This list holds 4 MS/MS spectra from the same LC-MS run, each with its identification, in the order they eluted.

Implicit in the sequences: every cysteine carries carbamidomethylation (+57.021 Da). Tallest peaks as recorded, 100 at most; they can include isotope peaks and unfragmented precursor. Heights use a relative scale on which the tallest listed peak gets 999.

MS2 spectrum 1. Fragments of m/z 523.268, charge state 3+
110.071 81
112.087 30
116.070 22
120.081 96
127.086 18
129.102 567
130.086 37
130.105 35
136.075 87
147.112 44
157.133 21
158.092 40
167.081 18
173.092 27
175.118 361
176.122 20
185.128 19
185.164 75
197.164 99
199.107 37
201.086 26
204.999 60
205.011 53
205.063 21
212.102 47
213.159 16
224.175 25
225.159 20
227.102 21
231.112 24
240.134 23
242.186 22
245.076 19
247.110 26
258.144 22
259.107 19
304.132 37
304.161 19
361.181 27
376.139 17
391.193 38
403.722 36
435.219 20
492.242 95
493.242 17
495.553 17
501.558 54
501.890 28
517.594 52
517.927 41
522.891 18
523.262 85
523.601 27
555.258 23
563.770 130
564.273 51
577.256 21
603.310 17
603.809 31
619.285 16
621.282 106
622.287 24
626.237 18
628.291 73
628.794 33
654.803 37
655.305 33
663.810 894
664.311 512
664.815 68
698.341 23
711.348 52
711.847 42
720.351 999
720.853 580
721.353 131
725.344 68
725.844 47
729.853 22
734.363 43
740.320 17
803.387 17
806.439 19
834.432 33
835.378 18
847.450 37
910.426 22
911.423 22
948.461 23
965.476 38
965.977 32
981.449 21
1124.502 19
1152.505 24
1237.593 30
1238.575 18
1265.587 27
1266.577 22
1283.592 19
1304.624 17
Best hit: KLAEQELIETSER, carrying a sodium ion in place of a proton (+21.982 Da) at an undetermined site 90%
Peak identities:
112.09 R-NH3 immonium
157.13 LA-CO internal
158.09 y1-NH3
173.09 AE-CO internal
175.12 y1
176.12 y1 isotope
185.13 LA internal
201.09 AE internal
224.18 b2-H2O
225.16 b2-NH3
242.19 b2
304.16 y2
361.18 b6++
391.19 y3
492.24 y4
493.24 y4 isotope
517.59 precursor-NH3+++
517.93 precursor-NH3+++ isotope
555.26 y9-NH3++
563.77 y9++
564.27 y9++ isotope
619.29 y10-H2O++
621.28 y5
622.29 y5 isotope
628.29 y10++
628.79 y10++ isotope
654.80 y11-H2O++
655.31 y11-H2O++ isotope
663.81 y11++
664.31 y11++ isotope
664.82 y11++ 2nd isotope
711.35 y12-H2O++
711.85 y12-H2O++ isotope
720.35 y12++
720.85 y12++ isotope
721.35 y12++ 2nd isotope
734.36 y6
806.44 a7
834.43 b7
847.45 y7
981.45 y8-NH3

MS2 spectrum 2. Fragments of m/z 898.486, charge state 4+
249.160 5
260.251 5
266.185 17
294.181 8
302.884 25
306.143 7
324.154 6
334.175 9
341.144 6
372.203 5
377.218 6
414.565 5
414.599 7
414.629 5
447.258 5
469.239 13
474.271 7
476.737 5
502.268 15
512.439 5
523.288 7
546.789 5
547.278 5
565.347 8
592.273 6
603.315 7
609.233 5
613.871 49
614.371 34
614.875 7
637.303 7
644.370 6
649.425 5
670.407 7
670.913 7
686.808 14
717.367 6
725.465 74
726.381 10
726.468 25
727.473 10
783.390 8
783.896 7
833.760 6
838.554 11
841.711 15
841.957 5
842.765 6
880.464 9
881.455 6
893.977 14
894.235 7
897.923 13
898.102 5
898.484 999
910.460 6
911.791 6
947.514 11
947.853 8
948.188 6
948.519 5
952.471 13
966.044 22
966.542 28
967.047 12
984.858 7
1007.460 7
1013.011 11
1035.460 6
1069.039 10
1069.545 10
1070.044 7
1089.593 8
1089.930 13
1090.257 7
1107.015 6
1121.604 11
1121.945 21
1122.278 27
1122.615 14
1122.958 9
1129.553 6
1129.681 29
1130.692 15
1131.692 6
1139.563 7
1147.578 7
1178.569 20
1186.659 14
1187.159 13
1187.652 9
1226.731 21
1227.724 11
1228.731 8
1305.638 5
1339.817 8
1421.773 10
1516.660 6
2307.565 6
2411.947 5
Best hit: EPPPVTQPENKPESKPGPAGPDLPPGHIPIQVIR via the M+2 peak 85%
Elemental formula: C162H258N44O48
Share of listed intensity explained: 29%
Source protein: BAG family molecular chaperone regulator 3 (Bag3, Q9JLV1)
Peak identities:
294.18 PPV internal
306.14 b3-H2O
324.15 b3
341.14 PEN internal
469.24 PENK internal
502.27 b5-H2O
523.29 PPVTQ internal
565.35 y10++
603.32 b6-H2O
613.87 y11++
614.37 y11++ isotope
614.88 y11++ 2nd isotope
644.37 y19+++
670.41 y12++
670.91 y12++ isotope
725.47 y6
726.47 y6 isotope
727.47 y6 2nd isotope
838.55 y7
947.51 y27+++
947.85 y27+++ isotope
948.19 y27+++ 2nd isotope
948.52 y27+++ 3rd isotope
966.04 y19++
966.54 y19++ isotope
967.05 y19++ 2nd isotope
1121.60 y32+++
1121.95 y32+++ isotope
1122.28 y32+++ 2nd isotope
1122.62 y32+++ 3rd isotope
1129.68 y10
1130.69 y10 isotope
1131.69 y10 2nd isotope
1186.66 y23++
1187.16 y23++ isotope
1187.65 y23++ 2nd isotope
1226.73 y11
1227.72 y11 isotope
1228.73 y11 2nd isotope
1339.82 y12

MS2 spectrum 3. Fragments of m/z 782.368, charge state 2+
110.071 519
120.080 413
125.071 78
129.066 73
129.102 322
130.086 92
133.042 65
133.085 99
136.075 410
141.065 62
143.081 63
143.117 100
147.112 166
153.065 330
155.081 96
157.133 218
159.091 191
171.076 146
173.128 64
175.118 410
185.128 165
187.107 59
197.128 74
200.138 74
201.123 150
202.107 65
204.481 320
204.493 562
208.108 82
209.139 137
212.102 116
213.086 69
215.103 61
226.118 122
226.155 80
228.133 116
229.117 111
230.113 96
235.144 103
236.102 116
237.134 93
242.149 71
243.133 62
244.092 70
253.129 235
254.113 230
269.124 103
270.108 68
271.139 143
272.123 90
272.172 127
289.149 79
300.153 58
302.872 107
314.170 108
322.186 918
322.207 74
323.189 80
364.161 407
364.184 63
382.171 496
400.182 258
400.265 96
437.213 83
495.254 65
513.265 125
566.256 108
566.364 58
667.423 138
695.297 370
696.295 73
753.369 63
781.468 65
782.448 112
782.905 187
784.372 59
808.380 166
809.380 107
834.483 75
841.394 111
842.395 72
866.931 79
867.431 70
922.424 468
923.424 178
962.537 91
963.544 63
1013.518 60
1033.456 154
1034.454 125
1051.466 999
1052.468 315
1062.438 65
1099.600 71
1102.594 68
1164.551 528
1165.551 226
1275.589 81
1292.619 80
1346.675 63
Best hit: [Acetyl]-AGTQIENIEEDFR 85%
Elemental formula: C66H102N18O26
Share of listed intensity explained: 50%
Peak identities:
120.08 F immonium
143.08 a2
153.07 b2-H2O
171.08 b2
175.12 y1
200.14 NI-CO internal
212.10 TQ-H2O internal
228.13 NI internal
230.11 TQ internal
242.15 QI internal
243.13 IE internal
244.09 EN internal
254.11 b3-H2O
272.12 b3
322.19 y2
323.19 y2 isotope
382.17 b4-H2O
400.18 b4
437.21 y3
495.25 b5-H2O
513.27 b5
566.26 y4
695.30 y5
696.30 y5 isotope
808.38 y6
809.38 y6 isotope
922.42 y7
923.42 y7 isotope
1033.46 y8-H2O
1034.45 y8-H2O isotope
1051.47 y8
1052.47 y8 isotope
1164.55 y9
1165.55 y9 isotope
1275.59 y10-NH3
1292.62 y10

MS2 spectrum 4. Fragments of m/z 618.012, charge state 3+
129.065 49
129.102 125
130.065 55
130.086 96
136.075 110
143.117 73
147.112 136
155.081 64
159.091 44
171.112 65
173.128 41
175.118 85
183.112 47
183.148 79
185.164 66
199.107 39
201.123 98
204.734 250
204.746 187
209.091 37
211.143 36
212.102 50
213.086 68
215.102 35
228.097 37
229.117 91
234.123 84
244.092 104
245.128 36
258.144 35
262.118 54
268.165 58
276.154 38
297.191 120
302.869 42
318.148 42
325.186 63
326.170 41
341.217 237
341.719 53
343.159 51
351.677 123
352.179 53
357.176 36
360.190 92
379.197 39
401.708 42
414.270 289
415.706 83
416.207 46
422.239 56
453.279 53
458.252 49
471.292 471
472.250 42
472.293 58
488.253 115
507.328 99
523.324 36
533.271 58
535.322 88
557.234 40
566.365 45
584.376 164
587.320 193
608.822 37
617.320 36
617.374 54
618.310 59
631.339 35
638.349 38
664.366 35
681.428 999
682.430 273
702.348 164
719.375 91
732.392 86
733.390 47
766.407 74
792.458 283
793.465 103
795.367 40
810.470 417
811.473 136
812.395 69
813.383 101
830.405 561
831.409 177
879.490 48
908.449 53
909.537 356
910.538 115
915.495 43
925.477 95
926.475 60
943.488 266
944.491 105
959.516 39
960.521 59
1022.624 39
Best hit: [Acetyl]-KM[Oxidation]GLVDQLVEPLGPGIK 90%
Elemental formula: C83H142N20O25S
Share of listed intensity explained: 75%
Source protein: Trifunctional enzyme subunit alpha, mitochondrial (Hadha, Q8BMS1)
Peak identities:
129.10 y1-H2O
130.09 y1-NH3
143.12 a1
147.11 y1
155.08 GP internal
171.11 b1
183.15 PL-CO internal
201.12 VE-CO internal
211.14 PL internal
212.10 GPG internal
215.10 VD internal
229.12 VE internal
244.09 DQ internal
268.17 PLG internal
318.15 b2
325.19 LGPG internal
326.17 VEP internal
341.22 y7++
341.72 y7++ isotope
343.16 VDQ internal
351.68 b6++
352.18 b6++ isotope
357.18 DQL internal
414.27 y4
415.71 b7++
416.21 b7++ isotope
422.24 PLGPG internal
471.29 y5
472.25 b8++
472.29 y5 isotope
488.25 b4
523.32 b5-CH4SO
535.32 PLGPGI internal
584.38 y6
587.32 b5
638.35 b6-CH4SO
681.43 y7
682.43 y7 isotope
702.35 b6
766.41 b7-CH4SO
792.46 y8-H2O
793.47 y8-H2O isotope
810.47 y8
811.47 y8 isotope
812.40 b7-H2O
813.38 b7-NH3
830.41 b7
831.41 b7 isotope
879.49 b8-CH4SO
909.54 y9
910.54 y9 isotope
915.50 a8
925.48 b8-H2O
926.48 b8-H2O isotope
943.49 b8
944.49 b8 isotope
1022.62 y10

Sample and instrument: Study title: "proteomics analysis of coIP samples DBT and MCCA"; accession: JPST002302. Derived from Mus musculus. Co-immunoprecipitation proteomics from mouse hearts to examine interaction partners of BCKDH complex component DBT and of MCCA in wild type versus mitolnc-deficient mice. Specific antibody pull-downs are compared with IgG control pull-downs, with three biological replicates per group, each analysed as several runs. Heart lysates in RIPA buffer immunoprecipitated with anti-DBT, anti-MCCA or IgG on protein G beads; tryptic peptides analysed label-free by nanoLC C18 on Q Exactive HF, positive ESI, data-dependent acquisition. Sample conditions: genotype: wild type; treatment: anti-MCCA antibody pull-down. Protein cleavage by trypsin. How were the ions fragmented? By HCD.